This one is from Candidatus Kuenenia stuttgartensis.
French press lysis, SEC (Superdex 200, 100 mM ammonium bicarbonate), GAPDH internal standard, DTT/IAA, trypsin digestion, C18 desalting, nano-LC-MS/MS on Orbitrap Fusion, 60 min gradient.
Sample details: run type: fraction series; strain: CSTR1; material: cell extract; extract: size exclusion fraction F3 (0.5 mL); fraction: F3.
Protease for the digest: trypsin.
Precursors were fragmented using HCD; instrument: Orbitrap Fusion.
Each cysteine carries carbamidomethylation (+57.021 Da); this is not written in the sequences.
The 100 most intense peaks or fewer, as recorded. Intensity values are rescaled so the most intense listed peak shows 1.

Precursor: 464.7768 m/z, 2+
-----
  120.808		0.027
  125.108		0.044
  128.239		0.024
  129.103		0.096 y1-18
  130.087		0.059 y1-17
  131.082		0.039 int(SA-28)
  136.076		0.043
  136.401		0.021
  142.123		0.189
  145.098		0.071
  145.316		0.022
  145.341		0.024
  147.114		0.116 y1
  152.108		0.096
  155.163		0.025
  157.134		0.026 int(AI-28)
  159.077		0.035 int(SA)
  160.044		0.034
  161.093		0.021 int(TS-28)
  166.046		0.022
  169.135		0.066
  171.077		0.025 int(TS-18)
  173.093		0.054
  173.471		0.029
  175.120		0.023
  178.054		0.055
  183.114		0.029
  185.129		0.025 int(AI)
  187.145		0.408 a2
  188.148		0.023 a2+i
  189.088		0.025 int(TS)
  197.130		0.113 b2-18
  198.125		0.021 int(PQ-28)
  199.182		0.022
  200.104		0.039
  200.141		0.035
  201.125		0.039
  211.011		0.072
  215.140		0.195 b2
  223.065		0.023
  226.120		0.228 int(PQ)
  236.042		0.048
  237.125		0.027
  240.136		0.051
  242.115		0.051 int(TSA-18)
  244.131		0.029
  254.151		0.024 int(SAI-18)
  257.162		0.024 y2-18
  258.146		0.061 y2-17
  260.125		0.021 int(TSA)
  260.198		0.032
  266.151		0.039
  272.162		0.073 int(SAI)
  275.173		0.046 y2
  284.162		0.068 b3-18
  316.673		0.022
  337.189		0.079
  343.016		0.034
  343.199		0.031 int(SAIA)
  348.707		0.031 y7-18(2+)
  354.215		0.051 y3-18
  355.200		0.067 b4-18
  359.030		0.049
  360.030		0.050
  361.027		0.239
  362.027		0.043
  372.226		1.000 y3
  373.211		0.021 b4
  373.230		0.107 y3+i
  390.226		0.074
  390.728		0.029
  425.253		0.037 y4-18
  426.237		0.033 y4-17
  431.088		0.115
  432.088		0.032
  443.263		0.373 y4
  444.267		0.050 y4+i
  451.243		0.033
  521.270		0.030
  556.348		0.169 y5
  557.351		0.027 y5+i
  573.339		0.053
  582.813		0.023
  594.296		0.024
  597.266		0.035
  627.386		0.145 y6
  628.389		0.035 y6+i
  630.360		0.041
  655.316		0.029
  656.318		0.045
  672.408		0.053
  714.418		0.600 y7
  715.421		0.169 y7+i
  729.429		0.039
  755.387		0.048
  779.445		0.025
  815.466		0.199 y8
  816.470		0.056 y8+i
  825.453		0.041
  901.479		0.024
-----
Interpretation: LTSAIAPQK - 0.99
Chemical formula: C41H73N11O13 | Calculated monoisotopic mass: 927.5389 Da | Cleavages seen: 8 of 8 | Measured neutral mass: 927.539 Da | Order not shown by the fragments: none